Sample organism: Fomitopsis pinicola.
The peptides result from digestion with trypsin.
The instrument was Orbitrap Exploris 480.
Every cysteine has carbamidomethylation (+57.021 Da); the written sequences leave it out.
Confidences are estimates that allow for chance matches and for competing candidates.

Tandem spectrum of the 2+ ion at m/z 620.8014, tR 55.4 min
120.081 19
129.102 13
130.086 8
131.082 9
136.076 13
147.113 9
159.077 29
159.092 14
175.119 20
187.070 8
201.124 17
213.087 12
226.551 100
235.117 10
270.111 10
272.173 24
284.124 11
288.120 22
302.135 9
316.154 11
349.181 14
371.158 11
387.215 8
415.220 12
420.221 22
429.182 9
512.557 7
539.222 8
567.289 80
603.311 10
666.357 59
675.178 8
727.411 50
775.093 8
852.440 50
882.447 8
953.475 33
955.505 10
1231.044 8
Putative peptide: TGETWVFASSR (0.99)
Error: -0.1 ppm; Share of listed intensity explained: 47%; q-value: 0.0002; From protein: GDP-L-fucose synthase (FOMPIDRAFT_1122425, S8E779); Location: 36-46; Precursor neutral mass: 1239.588 Da; Order not fixed by the main ion series: T1-G2
Labelled peaks:
y1: 175.12
y3: 349.18
y4: 420.22
y5: 567.29
y6: 666.36
y7: 852.44
b2: 159.08
b3: 288.12
b3-H2O: 270.11
b4-H2O: 371.16
a2: 131.08
int GE: 187.07
immonium F: 120.08
immonium W: 159.09